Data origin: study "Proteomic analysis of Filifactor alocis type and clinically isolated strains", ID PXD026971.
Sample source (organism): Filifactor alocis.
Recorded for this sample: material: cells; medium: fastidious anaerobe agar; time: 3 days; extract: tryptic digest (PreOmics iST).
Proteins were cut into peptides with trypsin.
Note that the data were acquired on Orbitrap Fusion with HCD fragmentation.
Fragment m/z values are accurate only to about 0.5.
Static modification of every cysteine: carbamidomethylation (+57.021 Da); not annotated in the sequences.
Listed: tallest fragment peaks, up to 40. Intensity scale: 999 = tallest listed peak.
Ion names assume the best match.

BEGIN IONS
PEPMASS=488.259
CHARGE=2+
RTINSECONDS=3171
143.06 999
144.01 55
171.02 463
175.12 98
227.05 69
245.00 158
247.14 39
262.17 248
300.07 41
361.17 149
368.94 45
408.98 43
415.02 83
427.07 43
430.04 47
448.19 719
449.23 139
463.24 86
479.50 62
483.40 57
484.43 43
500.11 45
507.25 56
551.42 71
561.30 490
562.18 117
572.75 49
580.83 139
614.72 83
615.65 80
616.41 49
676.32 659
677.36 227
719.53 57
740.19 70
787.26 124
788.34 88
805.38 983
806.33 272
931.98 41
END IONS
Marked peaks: {"175.12": "y1+ +R", "262.17": "y2+ +S", "361.17": "y3+ +V", "448.19": "y4+ +S", "561.30": "y5+ +L", "676.32": "y6+ +D", "805.38": "y7+ +E", "171.02": "b2+ +GL", "300.07": "b3+ +E", "415.02": "b4+ +D", "245.00": "y2-NH3+", "787.26": "y7-H2O+", "143.06": "a2+", "449.23": "y4+ 13C", "562.18": "y5+ 13C", "677.36": "y6+ 13C", "806.33": "y7+ 13C"}
Sequence: GLEDLSVSR
How sure: confident
Formula: C40H70N12O16
Cleavages seen: 7 of 8
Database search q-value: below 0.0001
Protein: Methionine--tRNA ligase (metG, D6GRZ5)
Order not fixed by the main ion series: G1-L2